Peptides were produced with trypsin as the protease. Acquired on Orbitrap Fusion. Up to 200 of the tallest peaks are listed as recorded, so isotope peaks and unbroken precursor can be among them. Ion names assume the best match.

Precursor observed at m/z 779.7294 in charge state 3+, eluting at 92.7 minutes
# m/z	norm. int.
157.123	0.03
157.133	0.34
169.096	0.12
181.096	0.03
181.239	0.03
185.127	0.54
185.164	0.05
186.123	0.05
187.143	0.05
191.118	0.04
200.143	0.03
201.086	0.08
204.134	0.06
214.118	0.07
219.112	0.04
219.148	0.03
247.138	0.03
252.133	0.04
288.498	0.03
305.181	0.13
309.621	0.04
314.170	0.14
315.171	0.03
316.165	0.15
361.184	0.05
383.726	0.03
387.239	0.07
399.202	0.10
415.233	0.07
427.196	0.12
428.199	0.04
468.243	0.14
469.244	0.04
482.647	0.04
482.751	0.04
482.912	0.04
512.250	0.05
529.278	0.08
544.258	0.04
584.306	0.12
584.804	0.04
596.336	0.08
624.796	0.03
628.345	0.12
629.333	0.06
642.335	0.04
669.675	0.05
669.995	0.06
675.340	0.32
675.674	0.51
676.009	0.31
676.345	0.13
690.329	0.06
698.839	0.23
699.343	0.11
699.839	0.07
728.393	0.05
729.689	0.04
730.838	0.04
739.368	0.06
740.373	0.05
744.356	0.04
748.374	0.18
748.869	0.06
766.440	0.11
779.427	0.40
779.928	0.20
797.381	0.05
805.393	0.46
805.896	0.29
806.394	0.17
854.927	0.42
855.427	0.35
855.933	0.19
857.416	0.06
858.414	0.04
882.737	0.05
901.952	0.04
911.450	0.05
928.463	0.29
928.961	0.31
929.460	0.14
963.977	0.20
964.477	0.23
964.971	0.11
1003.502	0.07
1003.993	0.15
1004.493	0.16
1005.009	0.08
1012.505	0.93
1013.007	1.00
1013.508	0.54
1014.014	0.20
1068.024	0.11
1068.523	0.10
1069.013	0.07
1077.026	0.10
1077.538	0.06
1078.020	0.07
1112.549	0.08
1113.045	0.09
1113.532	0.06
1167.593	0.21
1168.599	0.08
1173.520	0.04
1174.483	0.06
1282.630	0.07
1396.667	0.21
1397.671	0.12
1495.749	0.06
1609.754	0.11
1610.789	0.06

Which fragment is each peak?
204.134 -> y2, 305.181 -> y3, 468.243 -> y4, 596.336 -> y5, 766.440 -> y7, 383.726 -> y7++, 1167.593 -> y11, 584.306 -> y11++, 1282.630 -> y12, 1396.667 -> y13, 698.839 -> y13++, 1495.749 -> y14, 748.374 -> y14++, 1609.754 -> y15, 805.393 -> y15++, 854.927 -> y16++, 928.463 -> y17++, 963.977 -> y18++, 1012.505 -> y19++, 675.340 -> y19+++, 1077.026 -> y20++, 1112.549 -> y21++, 185.127 -> b2, 314.170 -> b3, 629.333 -> b6, 728.393 -> b7, 186.123 -> y2-H2O, 690.329 -> y13-NH3++, 739.368 -> y14-H2O++, 1003.502 -> y19-H2O++, 1003.993 -> y19-NH3++, 1068.024 -> y20-H2O++, 157.133 -> a2, 169.096 -> PA internal, 191.118 -> AF-CO internal, 201.086 -> AE internal, 214.118 -> VN internal, 219.112 -> AF internal, 316.165 -> PAF internal, 361.184 -> FVN internal, 415.233 -> PAFV internal, 529.278 -> PAFVN internal, 628.345 -> PAFVNV internal, 315.171 -> b3 iso1, 469.244 -> y4 iso1, 584.804 -> y11++ iso1, 675.674 -> y19+++ iso1, 676.009 -> y19+++ iso2, 676.345 -> y19+++ iso3, 699.343 -> y13++ iso1, 699.839 -> y13++ iso2, 748.869 -> y14++ iso1, 805.896 -> y15++ iso1, 806.394 -> y15++ iso2, 855.427 -> y16++ iso1, 855.933 -> y16++ iso2, 928.961 -> y17++ iso1, 929.460 -> y17++ iso2, 964.477 -> y18++ iso1, 964.971 -> y18++ iso2, 1004.493 -> y19-NH3++ iso1, 1013.007 -> y19++ iso1, 1013.508 -> y19++ iso2, 1014.014 -> y19++ iso3, 1068.523 -> y20-H2O++ iso1, 1113.045 -> y21++ iso1, 1168.599 -> y11 iso1, 1397.671 -> y13 iso1

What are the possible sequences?
LAEPAFVNVNDGTNEGLKYTGK (confident, 99%)